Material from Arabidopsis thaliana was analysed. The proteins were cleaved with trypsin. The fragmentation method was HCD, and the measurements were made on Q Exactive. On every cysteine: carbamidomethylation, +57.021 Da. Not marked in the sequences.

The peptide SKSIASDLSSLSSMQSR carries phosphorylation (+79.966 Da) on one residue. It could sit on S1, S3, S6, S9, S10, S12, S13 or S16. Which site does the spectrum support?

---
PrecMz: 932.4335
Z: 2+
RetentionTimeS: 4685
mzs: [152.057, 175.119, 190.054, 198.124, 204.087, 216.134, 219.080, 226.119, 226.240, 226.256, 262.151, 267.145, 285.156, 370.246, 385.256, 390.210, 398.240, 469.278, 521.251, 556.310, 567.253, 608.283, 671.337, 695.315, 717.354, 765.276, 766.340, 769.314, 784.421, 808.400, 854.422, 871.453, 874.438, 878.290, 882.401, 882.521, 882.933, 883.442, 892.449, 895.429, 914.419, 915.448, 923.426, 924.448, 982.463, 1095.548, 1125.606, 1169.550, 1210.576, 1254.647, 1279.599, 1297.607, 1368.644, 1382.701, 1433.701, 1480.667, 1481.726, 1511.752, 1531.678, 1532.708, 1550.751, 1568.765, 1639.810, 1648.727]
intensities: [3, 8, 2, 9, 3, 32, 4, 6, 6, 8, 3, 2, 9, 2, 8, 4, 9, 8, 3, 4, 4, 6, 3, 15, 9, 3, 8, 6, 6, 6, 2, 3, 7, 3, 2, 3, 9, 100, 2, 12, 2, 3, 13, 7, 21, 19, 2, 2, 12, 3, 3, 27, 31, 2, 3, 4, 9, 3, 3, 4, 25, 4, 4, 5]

S3 bears the modification, and the peptide is SKS[+79.9663]IASDLSSLSSMQSR. There is a fit between b2 at 216.134 and y15 at 1648.727 and S3, and none between b2 at 216.134 and y15 at 1648.727 and S1. Ion(s) y12 at 1297.607, y13 at 1368.644 and y14 at 1481.726: match for S3, no match for S6. Modification at S3 explains y9 at 982.463, y12 at 1297.607 and y13 at 1368.644; modification at S9 does not.

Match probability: 95%
Assigned peaks: {"p-H3PO4++": 883.442, "b2": 216.134, "y13": 1368.644, "y12": 1297.607, "y15-H3PO4": 1550.751, "y9": 982.463, "y10": 1095.548, "y6": 695.315, "p-H2O++": 923.426, "y8": 895.429, "y11": 1210.576, "y14": 1481.726, "b3-H3PO4": 285.156, "b4-H3PO4": 398.240, "b2-H2O": 198.124, "y1": 175.119, "b5-H3PO4": 469.278, "b7": 769.314, "b8-H3PO4": 784.421, "y7": 808.400, "y5": 608.283, "y15": 1648.727, "int. SM": 219.080, "y3": 390.210, "b6-H3PO4": 556.310, "b5": 567.253, "y2": 262.151, "b7-H3PO4": 671.337, "y4": 521.251, "b9-H3PO4": 871.453, "y12-H2O": 1279.599, "b8": 882.401, "b11": 1169.550}